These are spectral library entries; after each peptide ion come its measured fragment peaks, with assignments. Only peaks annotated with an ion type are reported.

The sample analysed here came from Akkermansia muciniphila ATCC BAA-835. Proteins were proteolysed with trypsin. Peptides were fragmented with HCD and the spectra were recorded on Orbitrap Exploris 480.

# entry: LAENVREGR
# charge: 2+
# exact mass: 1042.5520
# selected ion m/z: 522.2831
102.055 0.08 (imm(E))
112.087 0.20 (imm(R-NH3))
157.133 0.65 (a2)
158.092 0.05 (y1-NH3)
175.119 0.31 (y1)
185.128 0.50 (b2)
201.087 0.05 (internal-AE)
232.141 1.00 (y2)
244.091 0.05 (internal-EN)
308.681 0.08 (y5++)
314.171 0.08 (b3)
343.171 0.05 (y3-H2O)
361.181 0.23 (y3)
365.701 0.84 (y6++)
421.711 0.09 (y7-NH3++)
428.215 0.11 (b4)
430.225 0.22 (y7++)
465.740 0.41 (y8++)
499.279 0.06 (y4-H2O)
500.257 0.35 (y4-NH3)
513.279 0.46 (p-H2O++)
513.772 0.74 (p-NH3++)
517.282 0.07 (y4)
599.325 0.21 (y5-NH3)
616.352 0.06 (y5)
683.380 0.19 (b6)
713.369 0.50 (y6-NH3)
730.393 0.09 (y6)
784.432 0.39 (a7)
812.424 0.70 (b7)
841.431 0.33 (y7-H2O)
842.414 0.83 (y7-NH3)
852.426 0.06 (b8-NH3)
859.439 0.17 (y7)
869.452 0.19 (b8)
913.444 0.73 (y8-NH3)
Match confidence: near certain, 99%

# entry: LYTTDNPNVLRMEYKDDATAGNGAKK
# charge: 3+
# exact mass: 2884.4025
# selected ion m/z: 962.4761
129.103 0.31 (y1-H2O)
136.076 0.43 (imm(Y))
147.113 0.08 (y1)
249.160 0.79 (a2)
275.207 0.11 (y2)
277.153 0.41 (b2)
378.203 0.18 (b3)
432.172 0.11 (internal-TTDN)
574.338 0.13 (y6)
594.277 0.08 (b5)
817.457 0.13 (y9)
870.427 0.21 (y24+++)
870.767 0.51 (y24+++ isotope)
877.916 0.09 (y16++)
924.788 0.20 (y25+++)
932.489 0.20 (y10)
934.474 0.12 (y17++)
956.471 0.35 (p-H2O+++)
1047.521 0.21 (y11)
1089.561 0.73 (y20++)
1146.578 0.55 (y21++)
1204.098 0.31 (y22++)
1254.612 0.54 (y23++)
1305.146 1.00 (y24++)
Match confidence: near certain, 99%

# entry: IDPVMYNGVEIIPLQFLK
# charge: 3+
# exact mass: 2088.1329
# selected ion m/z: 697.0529
102.055 0.06 (imm(E))
104.053 0.03 (imm(M))
120.081 0.08 (imm(F))
129.102 0.17 (y1-H2O)
136.076 0.08 (imm(Y))
147.113 0.04 (y1)
169.134 0.03 (internal-PV-CO)
183.149 0.03 (internal-IP-CO)
197.129 0.06 (internal-PV)
201.123 0.07 (a2)
211.145 0.04 (internal-IP)
227.175 0.03 (internal-II)
229.118 0.10 (b2)
312.155 0.03 (internal-DPV)
326.171 0.03 (b3)
328.170 0.05 (internal-PVM)
339.202 0.14 (internal-PLQ)
373.235 0.20 (y6++)
400.182 0.03 (internal-NGVE)
407.263 0.05 (y3)
425.239 0.05 (b4)
443.197 0.03 (internal-DPVM)
486.272 0.11 (internal-PLQF)
535.324 0.07 (y4)
556.281 0.05 (b5)
599.355 0.06 (internal-PLQFL)
648.413 0.05 (y5)
662.297 0.07 (internal-PVMYNG)
719.343 0.06 (b6)
745.461 1.00 (y6)
858.550 0.17 (y7)
873.380 0.04 (b8-NH3)
890.408 0.26 (b8)
971.632 0.08 (y8)
989.483 0.06 (b9)
1100.678 0.15 (y9)
1118.526 0.11 (b10)
1256.754 0.04 (y11)
Match confidence: near certain, 99%